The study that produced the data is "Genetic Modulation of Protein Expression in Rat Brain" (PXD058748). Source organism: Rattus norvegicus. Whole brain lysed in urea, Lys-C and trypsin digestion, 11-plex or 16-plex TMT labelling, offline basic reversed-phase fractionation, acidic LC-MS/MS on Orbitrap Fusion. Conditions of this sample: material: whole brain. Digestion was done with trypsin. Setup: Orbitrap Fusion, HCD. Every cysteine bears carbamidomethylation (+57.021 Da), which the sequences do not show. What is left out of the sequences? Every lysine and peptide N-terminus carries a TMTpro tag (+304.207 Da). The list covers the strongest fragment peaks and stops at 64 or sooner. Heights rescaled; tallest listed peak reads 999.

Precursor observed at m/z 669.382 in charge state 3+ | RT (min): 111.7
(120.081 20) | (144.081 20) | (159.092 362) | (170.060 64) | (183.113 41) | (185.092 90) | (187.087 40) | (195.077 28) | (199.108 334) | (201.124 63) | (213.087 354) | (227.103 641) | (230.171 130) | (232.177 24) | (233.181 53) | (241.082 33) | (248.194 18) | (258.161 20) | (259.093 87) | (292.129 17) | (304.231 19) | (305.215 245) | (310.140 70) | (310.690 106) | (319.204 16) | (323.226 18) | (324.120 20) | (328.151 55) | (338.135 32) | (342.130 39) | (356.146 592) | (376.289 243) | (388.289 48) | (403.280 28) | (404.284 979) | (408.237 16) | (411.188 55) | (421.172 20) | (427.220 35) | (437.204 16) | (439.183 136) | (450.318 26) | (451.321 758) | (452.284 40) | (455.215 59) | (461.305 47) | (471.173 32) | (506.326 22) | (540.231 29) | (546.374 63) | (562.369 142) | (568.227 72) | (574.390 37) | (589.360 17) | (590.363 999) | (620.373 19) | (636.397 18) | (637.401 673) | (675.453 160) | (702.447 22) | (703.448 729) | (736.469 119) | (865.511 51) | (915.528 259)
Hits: {"VWIPDPEEVWK": "99%"}
Mods: only the fixed ones
Calculated monoisotopic mass: 2005.1170 Da
Intensity explained: 88%
Observed mass: 2005.124 Da
Residues the ladder does not order: P4-D5, P6-E7
Peaks accounted for:
mz,ion
590.363,b2+
404.284,b1+
451.321,y1+
703.448,b3+
637.401,y2+
227.103,internal-PE
356.146,internal-PEE
159.092,immonium W
213.087,internal-PD
199.108,internal-PE-CO
915.528,b5+
305.215,whole tag
376.289,a1+
675.453,a3+
562.369,a2+
439.183,internal-PDPE
736.469,y3+
310.690,y2-NH3++
185.092,internal-PD-CO
259.093,internal-EE
568.227,internal-PDPEE
310.140,internal-PDP
455.215,internal-PEEV
865.511,y4+
342.130,internal-DPE
241.082,internal-EE-H2O
338.135,internal-PEE-H2O
471.173,internal-DPEE
324.120,internal-DPE-H2O
620.373,y2-NH3+
319.204,y2++